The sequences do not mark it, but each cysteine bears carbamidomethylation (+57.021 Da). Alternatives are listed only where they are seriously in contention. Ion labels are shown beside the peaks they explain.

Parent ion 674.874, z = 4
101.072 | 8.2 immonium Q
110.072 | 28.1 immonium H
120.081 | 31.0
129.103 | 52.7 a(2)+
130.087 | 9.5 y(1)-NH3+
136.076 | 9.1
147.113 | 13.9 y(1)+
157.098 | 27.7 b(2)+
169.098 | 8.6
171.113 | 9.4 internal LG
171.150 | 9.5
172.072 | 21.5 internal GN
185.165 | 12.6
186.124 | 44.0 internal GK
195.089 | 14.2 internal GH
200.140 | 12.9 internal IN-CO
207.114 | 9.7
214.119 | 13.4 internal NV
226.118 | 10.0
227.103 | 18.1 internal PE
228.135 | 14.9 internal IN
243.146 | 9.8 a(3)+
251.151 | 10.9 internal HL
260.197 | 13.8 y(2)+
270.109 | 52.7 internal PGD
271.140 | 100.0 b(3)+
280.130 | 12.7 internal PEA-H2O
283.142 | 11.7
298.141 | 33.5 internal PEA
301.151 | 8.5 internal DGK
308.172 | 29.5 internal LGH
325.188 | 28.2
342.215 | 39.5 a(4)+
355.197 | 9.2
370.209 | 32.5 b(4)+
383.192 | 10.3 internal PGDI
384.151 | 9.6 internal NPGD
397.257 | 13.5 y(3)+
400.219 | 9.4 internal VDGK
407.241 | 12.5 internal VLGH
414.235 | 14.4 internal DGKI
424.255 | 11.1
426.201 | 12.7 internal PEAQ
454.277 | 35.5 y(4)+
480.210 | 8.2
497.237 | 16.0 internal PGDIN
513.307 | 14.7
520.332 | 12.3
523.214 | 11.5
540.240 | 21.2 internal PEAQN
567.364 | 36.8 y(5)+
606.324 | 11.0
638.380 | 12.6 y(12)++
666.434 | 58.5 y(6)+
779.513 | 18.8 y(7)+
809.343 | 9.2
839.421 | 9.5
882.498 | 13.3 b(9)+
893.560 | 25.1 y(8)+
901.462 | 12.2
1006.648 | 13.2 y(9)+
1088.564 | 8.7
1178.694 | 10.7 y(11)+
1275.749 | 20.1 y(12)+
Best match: VGNVVDGKIPEAQNPGDINIVLGHLK (99%)
Mods: none | Chemical formula: C119H198N34O37 | Matched intensity: 80% | Species: Neurospora crassa | Stretches of unproven order: V1-G2, V5-I9, P10-N14, G16-D17

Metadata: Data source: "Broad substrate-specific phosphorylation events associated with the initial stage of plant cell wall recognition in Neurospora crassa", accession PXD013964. In terms of species, the sample is from Neurospora crassa. The study asks how Neurospora crassa changes protein phosphorylation in the first minutes after sensing plant cell wall-related sugars. Sucrose-grown wild-type mycelium was starved briefly, then shifted for 2 min to D-galacturonic acid plus L-rhamnose, D-glucose, D-xylose, cellobiose or glucomannodextrins, or kept for 1 h without carbon, with 4 biological replicates. Global proteome and IMAC-enriched phosphoproteome were measured label-free. The sample: strain: FGSC 2489; genotype: wild type; medium: Vogel's salts, pre-grown on 2% sucrose; treatment: cellobiose; dose: 0.5%; time: 2 minute. Cleaved with trypsin. Tandem mass spectra were obtained on Q Exactive.